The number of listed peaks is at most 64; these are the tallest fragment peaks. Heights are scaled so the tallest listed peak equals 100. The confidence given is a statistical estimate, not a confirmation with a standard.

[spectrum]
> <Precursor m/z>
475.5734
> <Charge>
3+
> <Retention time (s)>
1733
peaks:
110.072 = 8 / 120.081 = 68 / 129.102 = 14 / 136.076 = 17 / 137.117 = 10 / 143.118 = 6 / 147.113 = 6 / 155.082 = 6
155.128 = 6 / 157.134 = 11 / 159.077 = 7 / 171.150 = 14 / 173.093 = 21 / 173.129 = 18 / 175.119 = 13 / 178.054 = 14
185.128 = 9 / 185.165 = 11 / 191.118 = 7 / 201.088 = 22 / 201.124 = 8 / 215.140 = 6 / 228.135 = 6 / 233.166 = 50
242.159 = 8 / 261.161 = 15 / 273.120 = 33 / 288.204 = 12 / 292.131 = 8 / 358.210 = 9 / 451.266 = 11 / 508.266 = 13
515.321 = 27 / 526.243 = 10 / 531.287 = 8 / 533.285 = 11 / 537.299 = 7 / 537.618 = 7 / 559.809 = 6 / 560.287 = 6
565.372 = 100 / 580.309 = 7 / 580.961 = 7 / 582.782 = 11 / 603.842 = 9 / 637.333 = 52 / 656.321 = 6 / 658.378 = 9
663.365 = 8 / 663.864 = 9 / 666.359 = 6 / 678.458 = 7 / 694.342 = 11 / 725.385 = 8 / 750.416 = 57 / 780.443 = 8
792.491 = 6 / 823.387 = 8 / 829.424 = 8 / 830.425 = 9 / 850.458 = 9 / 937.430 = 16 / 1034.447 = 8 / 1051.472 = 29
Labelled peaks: 155.128 = y1+ +K(+8) | 242.159 = y2+ +S | 508.266 = y4+ +HE | 694.342 = y5+ +W | 823.387 = y6+ +E | 937.430 = y7+ +N | 1051.472 = y8+ +N | 526.243 = y8++ | 582.782 = y9++ +I | 656.321 = y10++ +F | 261.161 = b2+ +IF | 137.117 = y1-H2O+ | 1034.447 = y8-NH3+ | 233.166 = a2+ | 110.072 = Imm-H | 120.081 = Imm-F
Match: IFINNEWHESK(+8)
Confidence: 0.99
Mods: a heavy SILAC label on K11 | Error: +0.6 ppm | Share of listed intensity explained: 29% | Cleavages seen: 9 of 10 | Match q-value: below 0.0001 | Organism: Homo sapiens | Order not shown by the fragments: H8-E9

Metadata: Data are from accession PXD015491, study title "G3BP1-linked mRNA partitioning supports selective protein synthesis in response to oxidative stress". Taxon: Homo sapiens. Proteolysis: trypsin. The instrument was Orbitrap Fusion Lumos, and the fragmentation method was HCD.